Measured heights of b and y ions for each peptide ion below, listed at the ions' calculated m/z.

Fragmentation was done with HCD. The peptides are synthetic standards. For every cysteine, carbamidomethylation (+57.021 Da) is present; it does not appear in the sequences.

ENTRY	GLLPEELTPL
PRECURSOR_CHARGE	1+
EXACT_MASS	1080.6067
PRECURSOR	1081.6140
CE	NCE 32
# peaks
(171.113, 19) b2
(229.155, 100) y2
(284.197, 41) b3
(330.202, 35) y3
(381.250, 7) b4
(510.292, 7) b5
(639.335, 90) b6
(752.419, 25) b7
(798.424, 15) y7
(853.467, 34) b8

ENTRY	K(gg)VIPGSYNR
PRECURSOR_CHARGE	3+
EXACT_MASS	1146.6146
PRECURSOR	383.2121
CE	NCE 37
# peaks
(175.119, 35) y1
(289.162, 15) y2
(342.214, 19) b2
(347.169, 12) y6^2
(452.225, 17) y3
(455.298, 14) b3
(539.257, 22) y4
(596.279, 100) y5
(693.331, 79) y6

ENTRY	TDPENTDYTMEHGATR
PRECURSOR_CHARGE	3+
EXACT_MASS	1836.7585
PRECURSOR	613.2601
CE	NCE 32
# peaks
(175.119, 21) y1
(217.082, 48) b2
(271.146, 34) y5^2
(401.187, 10) y7^2
(404.225, 69) y4
(451.711, 21) y8^2
(533.243, 52) y9^2
(557.220, 31) b5
(590.756, 34) y10^2
(641.280, 36) y11^2
(670.327, 51) y6
(698.302, 100) y12^2
(762.823, 33) y13^2
(801.367, 42) y7
(811.349, 82) y14^2
(902.415, 54) y8
(1065.478, 33) y9
(1180.505, 15) y10
(1281.553, 18) y11
(1395.596, 15) y12
(1524.638, 12) y13

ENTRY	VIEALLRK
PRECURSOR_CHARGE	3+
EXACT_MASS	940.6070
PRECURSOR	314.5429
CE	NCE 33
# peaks
(147.113, 22) y1
(208.653, 2) y3^2
(213.160, 8) b2
(265.195, 12) y4^2
(300.713, 6) y5^2
(303.214, 27) y2
(342.202, 2) b3
(416.298, 75) y3
(529.382, 55) y4
(600.419, 100) y5
(729.462, 63) y6

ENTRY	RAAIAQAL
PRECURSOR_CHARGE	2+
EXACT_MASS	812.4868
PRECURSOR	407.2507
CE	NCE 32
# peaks
(132.102, 52) y1
(203.139, 27) y2
(242.156, 14) b5^2
(299.183, 9) b3
(306.185, 2) b6^2
(341.703, 1) b7^2
(412.267, 68) b4
(483.304, 86) b5
(611.362, 100) b6
(682.399, 28) b7

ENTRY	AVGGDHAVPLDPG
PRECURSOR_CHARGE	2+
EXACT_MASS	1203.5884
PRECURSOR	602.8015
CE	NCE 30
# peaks
(171.113, 2) b2
(173.092, 100) y2
(288.119, 14) y3
(489.238, 1) y10^2
(498.256, 8) y5
(537.242, 9) b6
(608.279, 19) b7
(707.347, 49) b8
(917.484, 6) b10
(1032.511, 26) b11

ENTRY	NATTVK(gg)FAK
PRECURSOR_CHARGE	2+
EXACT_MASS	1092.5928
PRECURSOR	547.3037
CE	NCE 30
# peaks
(147.113, 32) y1
(186.087, 39) b2
(218.150, 7) y2
(287.135, 8) b3
(365.218, 19) y3
(454.764, 7) y7^2
(607.356, 38) y4
(706.425, 35) y5
(807.472, 65) y6
(908.520, 100) y7
(979.557, 8) y8

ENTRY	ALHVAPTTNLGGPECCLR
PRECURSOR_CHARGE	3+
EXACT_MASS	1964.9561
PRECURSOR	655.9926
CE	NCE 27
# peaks
(175.119, 5) y1
(322.187, 6) b3
(345.700, 2) b7^2
(396.224, 2) b8^2
(417.683, 51) y6^2
(421.256, 7) b4
(446.194, 28) y7^2
(448.234, 5) y3
(453.246, 13) b9^2
(474.705, 12) y8^2
(492.293, 22) b5
(509.788, 12) b10^2
(531.247, 8) y9^2
(538.298, 5) b11^2
(566.809, 3) b12^2
(588.268, 2) y10^2
(608.264, 13) y4
(690.393, 6) b7
(737.307, 8) y5
(791.441, 8) b8
(834.360, 35) y6
(891.381, 32) y7
(905.484, 46) b9
(948.403, 100) y8
(1018.568, 10) b10
(1061.487, 6) y9
(1075.589, 8) b11
(1132.611, 9) b12

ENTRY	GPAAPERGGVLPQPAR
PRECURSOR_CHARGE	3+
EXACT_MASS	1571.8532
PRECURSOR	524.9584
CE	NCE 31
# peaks
(155.081, 15) b2
(175.119, 4) y1
(226.119, 23) b3
(284.664, 10) y5^2
(297.156, 8) b4
(343.209, 10) y3
(446.735, 1) b10^2
(471.267, 2) y4
(525.812, 4) y10^2
(568.320, 30) y5
(590.333, 1) y11^2
(638.860, 100) y12^2
(674.378, 41) y13^2
(681.404, 3) y6
(709.897, 66) y14^2
(793.395, 1) b9
(892.464, 8) b10
(894.516, 3) y9
(1005.548, 6) b11

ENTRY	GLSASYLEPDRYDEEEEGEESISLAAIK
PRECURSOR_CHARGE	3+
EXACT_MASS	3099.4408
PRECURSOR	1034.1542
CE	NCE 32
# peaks
(147.113, 34) y1
(171.113, 38) b2
(258.145, 39) b3
(260.197, 31) y2
(329.182, 8) b4
(331.234, 43) y3
(402.271, 47) y4
(416.214, 13) b5
(515.355, 21) y5
(579.277, 13) b6
(602.387, 64) y6
(692.361, 8) b7
(715.471, 22) y7
(798.862, 2) b14^2
(802.503, 45) y8
(821.404, 9) b8
(863.384, 2) b15^2
(931.546, 35) y9
(1020.937, 3) b18^2
(1060.589, 13) y10
(1092.003, 4) y19^2
(1117.610, 54) y11
(1140.529, 100) y20^2
(1189.585, 3) b11
(1205.051, 44) y21^2
(1246.652, 20) y12
(1261.593, 49) y22^2
(1343.124, 27) y23^2
(1375.695, 11) y13
(1386.640, 40) y24^2
(1465.675, 14) y26^2
(1467.675, 7) b13
(1504.738, 5) y14
(1596.718, 5) b14
(1633.780, 5) y15
(1725.760, 4) b15
(1854.803, 3) b16